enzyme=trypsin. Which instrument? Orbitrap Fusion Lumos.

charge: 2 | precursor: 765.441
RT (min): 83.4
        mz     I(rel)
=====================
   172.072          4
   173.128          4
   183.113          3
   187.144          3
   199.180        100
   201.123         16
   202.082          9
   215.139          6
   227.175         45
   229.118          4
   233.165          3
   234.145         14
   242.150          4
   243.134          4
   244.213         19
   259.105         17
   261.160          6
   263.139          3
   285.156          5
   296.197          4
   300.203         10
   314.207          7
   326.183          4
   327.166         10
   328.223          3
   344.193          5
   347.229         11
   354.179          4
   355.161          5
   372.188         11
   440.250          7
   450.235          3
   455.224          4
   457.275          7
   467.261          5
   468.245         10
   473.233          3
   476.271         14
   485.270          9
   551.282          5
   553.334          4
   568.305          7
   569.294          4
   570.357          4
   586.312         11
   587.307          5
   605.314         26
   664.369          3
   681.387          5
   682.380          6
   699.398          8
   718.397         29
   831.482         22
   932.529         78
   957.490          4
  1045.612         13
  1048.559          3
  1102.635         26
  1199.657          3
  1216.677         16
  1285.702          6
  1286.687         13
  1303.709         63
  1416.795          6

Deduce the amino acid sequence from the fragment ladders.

The neutral mass calculated from the precursor m/z 765.441 and charge 2+ is 1528.867 Da.

y series, read from the C-terminus, starting from water plus a proton (19.018):
y2 234.145: +215.127 = tentatively K + S, order unknown
y3 347.229: +113.084 = L/I
y4 476.271: +129.042 = E
y5 605.314: +129.043 = E
y6 718.397: +113.083 = L/I
y7 831.482: +113.085 = L/I
y8 932.529: +101.047 = T
y9 1045.612: +113.083 = L/I
y10 1102.635: +57.023 = G
y11 1216.677: +114.042 = N
y12 1303.709: +87.032 = S
y13 1416.795: +113.086 = L/I
Remainder from the last y ion to MH+: 113.08 = L/I

Series: b; read from: N-terminus; start: a proton (1.007):
b2 227.175: +226.168 = possibly L/I + L/I
b3 314.207: +87.032 = S
b5 485.270: +171.063 = tentatively G + N, order unknown
b7 699.398: +214.128 = tentatively L/I + T, order unknown

What the steps support is LLSNGLTLLEEL<215.127>; they leave the rest open. L is written for L/I.

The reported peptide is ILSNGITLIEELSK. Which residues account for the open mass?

The gap of 215.127 is SK, calculated 215.127.
Total: 1528.871 Da calculated, 1528.867 Da from the precursor.

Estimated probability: 0.99
Assignments: NG internal 172.072, LS-CO internal 173.128, LS-H2O internal 183.113, IT-CO internal 187.144, a2 199.180, LS internal 201.123, SN internal 202.082, IT internal 215.139, b2 227.175, y2 234.145, IE internal 243.134, SNG internal 259.105, NGI internal 285.156, b3-H2O 296.197, b3 314.207, ITL internal 328.223, y3 347.229, LSNG internal 372.188, a5 457.275, b5-H2O 467.261, b5-NH3 468.245, y4 476.271, b5 485.270, y5-H2O 587.307, y5 605.314, b7-H2O 681.387, b7-NH3 682.380, b7 699.398, y6 718.397, y7 831.482, y8 932.529, y9 1045.612, y10 1102.635, y11-NH3 1199.657, y11 1216.677, y12-H2O 1285.702, y12-NH3 1286.687, y12 1303.709, y13 1416.795